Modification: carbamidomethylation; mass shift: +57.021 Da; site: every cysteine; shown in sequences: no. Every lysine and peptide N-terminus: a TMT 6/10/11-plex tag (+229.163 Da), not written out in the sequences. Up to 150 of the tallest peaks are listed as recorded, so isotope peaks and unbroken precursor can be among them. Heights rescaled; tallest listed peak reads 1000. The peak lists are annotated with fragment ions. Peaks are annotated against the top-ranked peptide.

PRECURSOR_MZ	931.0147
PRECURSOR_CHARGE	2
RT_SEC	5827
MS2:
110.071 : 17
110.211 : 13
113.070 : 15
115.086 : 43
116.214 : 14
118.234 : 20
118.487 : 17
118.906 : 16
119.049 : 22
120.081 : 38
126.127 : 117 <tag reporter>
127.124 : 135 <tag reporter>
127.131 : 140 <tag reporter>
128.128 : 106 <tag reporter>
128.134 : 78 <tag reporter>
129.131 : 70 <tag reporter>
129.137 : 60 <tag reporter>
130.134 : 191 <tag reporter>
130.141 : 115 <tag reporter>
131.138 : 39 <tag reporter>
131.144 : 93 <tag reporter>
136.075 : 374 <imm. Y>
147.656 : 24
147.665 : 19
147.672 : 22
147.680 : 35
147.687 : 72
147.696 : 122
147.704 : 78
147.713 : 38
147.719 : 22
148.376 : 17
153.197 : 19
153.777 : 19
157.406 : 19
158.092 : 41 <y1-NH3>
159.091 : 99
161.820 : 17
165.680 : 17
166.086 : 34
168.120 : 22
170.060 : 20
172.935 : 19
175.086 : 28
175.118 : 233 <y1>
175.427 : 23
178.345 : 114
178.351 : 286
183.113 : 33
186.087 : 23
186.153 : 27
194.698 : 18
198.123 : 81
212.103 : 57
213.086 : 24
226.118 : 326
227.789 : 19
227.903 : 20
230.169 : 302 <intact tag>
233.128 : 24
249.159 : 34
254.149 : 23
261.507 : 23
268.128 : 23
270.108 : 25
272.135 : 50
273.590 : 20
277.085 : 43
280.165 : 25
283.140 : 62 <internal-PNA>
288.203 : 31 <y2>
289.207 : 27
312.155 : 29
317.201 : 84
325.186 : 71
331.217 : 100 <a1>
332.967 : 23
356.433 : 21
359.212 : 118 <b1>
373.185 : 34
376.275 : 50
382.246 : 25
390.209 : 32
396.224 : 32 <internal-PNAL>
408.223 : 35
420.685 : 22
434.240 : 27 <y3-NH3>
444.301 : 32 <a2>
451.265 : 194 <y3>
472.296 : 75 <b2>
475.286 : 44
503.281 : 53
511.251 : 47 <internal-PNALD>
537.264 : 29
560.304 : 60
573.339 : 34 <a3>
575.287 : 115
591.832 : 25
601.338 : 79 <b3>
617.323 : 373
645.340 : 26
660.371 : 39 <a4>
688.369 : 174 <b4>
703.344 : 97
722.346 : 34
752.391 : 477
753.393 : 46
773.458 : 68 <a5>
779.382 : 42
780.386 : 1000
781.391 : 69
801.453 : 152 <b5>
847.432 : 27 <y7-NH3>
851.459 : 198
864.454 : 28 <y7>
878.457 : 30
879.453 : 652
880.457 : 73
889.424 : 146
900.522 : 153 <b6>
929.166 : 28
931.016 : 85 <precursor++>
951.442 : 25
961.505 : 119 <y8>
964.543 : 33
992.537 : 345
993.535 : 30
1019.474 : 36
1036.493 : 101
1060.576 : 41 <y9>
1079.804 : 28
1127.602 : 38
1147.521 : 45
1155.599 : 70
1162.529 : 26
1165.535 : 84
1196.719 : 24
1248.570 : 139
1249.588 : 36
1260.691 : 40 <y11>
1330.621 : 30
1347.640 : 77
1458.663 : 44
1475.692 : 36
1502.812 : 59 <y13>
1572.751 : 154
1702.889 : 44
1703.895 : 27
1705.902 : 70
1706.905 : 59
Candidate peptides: {"ELESLVPNALDYIR": "99%"}
PTMs: only the fixed ones; Calculated mass: 1860.0196 Da; Error: -2.5 ppm; Matched intensity: 33%; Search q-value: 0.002; Cleavage: one end was not made by the enzyme; Residues the ladder does not order: N8-D11

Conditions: The study covers Homo sapiens and Mus musculus. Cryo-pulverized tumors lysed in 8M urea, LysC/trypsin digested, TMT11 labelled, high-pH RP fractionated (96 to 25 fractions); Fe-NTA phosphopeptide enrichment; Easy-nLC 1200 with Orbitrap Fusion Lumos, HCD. Experimental condition: material: patient-derived xenograft tumor; clinical group: ER-positive breast cancer; fraction: 05. Proteins were cut into peptides with trypsin. The data were collected using HCD fragmentation.